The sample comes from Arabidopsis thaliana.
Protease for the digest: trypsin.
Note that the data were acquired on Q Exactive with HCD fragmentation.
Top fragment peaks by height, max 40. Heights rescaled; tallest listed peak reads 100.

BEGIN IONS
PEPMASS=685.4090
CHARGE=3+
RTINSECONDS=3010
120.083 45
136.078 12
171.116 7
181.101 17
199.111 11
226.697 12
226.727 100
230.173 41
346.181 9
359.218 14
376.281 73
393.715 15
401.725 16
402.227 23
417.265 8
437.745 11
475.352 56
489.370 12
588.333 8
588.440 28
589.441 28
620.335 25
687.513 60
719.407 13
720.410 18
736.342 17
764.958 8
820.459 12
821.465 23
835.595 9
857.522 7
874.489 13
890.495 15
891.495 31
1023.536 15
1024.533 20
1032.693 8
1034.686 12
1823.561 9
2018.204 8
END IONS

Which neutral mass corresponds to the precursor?
M = (m/z − 1.00728) × 3 = 2053.205 Da.

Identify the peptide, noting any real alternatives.
(tmt)-EFNVTAMPTFVLVK(tmt), near certain, 99%

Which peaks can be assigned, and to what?
120.083 -> imm. F; 171.116 -> int. PT-CO; 181.101 -> int. PT-H2O; 199.111 -> int. PT; 230.173 -> cleaved tag; 346.181 -> int. PTF; 359.218 -> b1; 376.281 -> y1; 475.352 -> y2; 588.440 -> y3; 620.335 -> b3; 687.513 -> y4; 719.407 -> b4; 820.459 -> b5; 891.495 -> b6; 1032.693 -> y7

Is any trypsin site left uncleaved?
No missed cleavages.